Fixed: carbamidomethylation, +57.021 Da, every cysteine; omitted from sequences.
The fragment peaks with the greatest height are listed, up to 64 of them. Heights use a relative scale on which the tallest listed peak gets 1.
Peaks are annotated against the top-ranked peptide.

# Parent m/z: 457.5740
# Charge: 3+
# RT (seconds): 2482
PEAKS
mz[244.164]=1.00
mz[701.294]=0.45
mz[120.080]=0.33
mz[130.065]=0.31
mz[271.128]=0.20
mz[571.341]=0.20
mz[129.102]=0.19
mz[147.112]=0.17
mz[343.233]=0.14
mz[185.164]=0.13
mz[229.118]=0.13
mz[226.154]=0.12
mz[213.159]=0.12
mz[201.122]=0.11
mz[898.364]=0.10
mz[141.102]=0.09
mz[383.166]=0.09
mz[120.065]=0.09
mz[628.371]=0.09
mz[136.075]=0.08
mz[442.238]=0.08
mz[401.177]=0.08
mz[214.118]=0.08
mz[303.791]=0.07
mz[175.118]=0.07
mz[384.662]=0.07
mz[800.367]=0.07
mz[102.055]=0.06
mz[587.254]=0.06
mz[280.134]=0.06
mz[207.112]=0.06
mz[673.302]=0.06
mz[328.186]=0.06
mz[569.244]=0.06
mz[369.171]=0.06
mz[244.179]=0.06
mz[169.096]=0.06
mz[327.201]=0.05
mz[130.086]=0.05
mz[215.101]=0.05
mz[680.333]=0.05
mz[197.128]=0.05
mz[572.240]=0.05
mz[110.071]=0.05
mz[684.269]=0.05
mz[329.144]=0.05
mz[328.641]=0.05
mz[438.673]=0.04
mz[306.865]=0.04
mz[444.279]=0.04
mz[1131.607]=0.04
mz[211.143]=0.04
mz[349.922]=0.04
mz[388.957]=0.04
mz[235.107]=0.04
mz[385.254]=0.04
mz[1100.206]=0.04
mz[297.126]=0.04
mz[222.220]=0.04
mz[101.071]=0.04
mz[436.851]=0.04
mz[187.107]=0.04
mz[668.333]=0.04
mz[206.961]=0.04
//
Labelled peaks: 147.112 [y1], 244.164 [y2], 343.233 [y3], 571.341 [y5], 401.177 [b3], 587.254 [b4], 701.294 [b5], 800.367 [b6], 129.102 [y1-H2O], 130.086 [y1-NH3], 226.154 [y2-H2O], 383.166 [b3-H2O], 569.244 [b4-H2O], 684.269 [b5-NH3], 898.364 [b7-NH3], 102.055 [a1], 673.302 [a5], 185.164 [internal-LV-CO], 187.107 [internal-VD-CO], 197.128 [internal-VP], 201.122 [internal-DL-CO], 213.159 [internal-LV], 214.118 [internal-NV], 215.101 [internal-VD], 229.118 [internal-DL], 328.186 [internal-VDL], 329.144 [internal-NVD]
Peptide: ERDWNVDLVPK (confidence 0.99)
PTMs: none
Calculated monoisotopic mass: 1369.6990 Da
Precursor mass error: +0.8 ppm
Share of listed intensity explained: 58%
Measured neutral mass: 1369.700 Da

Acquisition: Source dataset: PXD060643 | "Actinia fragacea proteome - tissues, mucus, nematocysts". The biological material was derived from Actinia fragacea. Experimental condition: extract: SDT buffer protein extract, trypsin digest. Digestion protease: trypsin. Instrument: Q Exactive HF.